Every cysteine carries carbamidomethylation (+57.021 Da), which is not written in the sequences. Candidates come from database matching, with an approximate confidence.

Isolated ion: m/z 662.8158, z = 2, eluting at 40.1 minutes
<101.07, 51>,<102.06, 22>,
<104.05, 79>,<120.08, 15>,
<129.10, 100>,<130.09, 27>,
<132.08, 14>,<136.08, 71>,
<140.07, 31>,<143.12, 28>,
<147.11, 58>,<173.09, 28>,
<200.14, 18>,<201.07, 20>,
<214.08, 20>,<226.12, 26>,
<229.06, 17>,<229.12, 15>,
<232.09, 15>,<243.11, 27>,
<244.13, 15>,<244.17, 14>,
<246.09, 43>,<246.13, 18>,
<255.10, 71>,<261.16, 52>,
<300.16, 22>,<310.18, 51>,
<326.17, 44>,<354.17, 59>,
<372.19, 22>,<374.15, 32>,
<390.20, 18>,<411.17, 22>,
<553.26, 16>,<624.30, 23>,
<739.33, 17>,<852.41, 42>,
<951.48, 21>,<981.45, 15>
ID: MNQVLDAYENK 0.99
Monoisotopic mass: 1323.6129 Da | Mass error: +3.1 ppm | Protein: Tryptophan--tRNA ligase, cytoplasmic (WARS1, A0A9L0R368) | Organism: Equus caballus | Neutral mass: 1323.617 Da | Order taken from the database: M1-N2
Matched peaks:
  101.07 imm(Q)
  102.06 imm(E)
  104.05 imm(M)
  129.10 y1-H2O
  130.09 y1-NH3
  136.08 imm(Y)
  147.11 y1
  229.06 b2-NH3
  229.12 LD internal
  243.11 NQ internal
  244.13 y2-NH3
  246.09 b2
  261.16 y2
  300.16 LDA internal
  372.19 y3-H2O
  374.15 b3
  390.20 y3
  553.26 y4
  624.30 y5
  739.33 y6
  852.41 y7
  951.48 y8

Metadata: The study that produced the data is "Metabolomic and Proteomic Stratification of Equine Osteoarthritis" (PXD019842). The specimen is from Equus caballus. Sample conditions: material: synovial fluid; extract: ProteoMiner depleted. enzyme=trypsin. Recorded on Q Exactive.